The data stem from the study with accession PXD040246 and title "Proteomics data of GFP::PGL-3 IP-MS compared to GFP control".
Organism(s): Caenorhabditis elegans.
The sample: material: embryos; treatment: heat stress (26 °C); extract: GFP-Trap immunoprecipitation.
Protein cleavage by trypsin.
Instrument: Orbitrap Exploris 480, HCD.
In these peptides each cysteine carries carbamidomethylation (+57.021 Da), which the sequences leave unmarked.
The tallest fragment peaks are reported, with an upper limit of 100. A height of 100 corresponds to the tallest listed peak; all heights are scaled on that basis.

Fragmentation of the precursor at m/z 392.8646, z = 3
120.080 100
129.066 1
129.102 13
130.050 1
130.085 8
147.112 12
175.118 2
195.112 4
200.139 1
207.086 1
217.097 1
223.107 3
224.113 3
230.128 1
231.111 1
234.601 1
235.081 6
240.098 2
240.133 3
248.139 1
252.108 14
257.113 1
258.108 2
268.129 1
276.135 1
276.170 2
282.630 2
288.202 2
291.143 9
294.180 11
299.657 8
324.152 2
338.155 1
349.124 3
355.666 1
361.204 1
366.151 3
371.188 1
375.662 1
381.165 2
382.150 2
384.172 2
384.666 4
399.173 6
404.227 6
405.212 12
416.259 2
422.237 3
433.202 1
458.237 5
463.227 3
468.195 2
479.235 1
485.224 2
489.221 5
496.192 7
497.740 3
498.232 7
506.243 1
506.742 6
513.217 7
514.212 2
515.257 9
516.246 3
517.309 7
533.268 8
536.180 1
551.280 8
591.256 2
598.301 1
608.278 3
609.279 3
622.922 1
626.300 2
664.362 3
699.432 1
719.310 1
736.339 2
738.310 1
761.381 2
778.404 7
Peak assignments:
- 120.080: immonium F
- 129.102: y1-H2O
- 130.085: y1-NH3
- 147.112: y1
- 224.113: NH-CO internal
- 240.098: EQ-H2O internal
- 248.139: QF-CO internal
- 252.108: NH internal
- 257.113: b4 2+
- 258.108: EQ internal
- 276.135: QF internal
- 276.170: y2-H2O
- 294.180: y2
- 366.151: NHN internal
- 371.188: LEQ internal
- 381.165: b3-H2O
- 382.150: b3-NH3
- 399.173: b3
- 404.227: y3-H2O
- 405.212: y3-NH3
- 422.237: y3
- 433.202: b7-H2O 2+
- 458.237: y7 2+
- 479.235: NHNL internal
- 485.224: a4
- 496.192: b4-NH3
- 513.217: b4
- 515.257: y8 2+
- 533.268: y4-H2O
- 551.280: y4
- 609.279: b5-NH3
- 626.300: b5
- 664.362: y5
- 738.310: b6-NH3
- 761.381: y6-NH3
- 778.404: y6
Possible sequences: {"FNHNLEQFK": 0.99}
Mods: none
Precursor error: -0.3 ppm
Matched intensity: 70%
Bond coverage: 8 of 8
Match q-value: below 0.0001
Protein match: 26S proteasome non-ATPase regulatory subunit 3 (rpn-3, Q04908)
Residues whose order the peaks leave open: none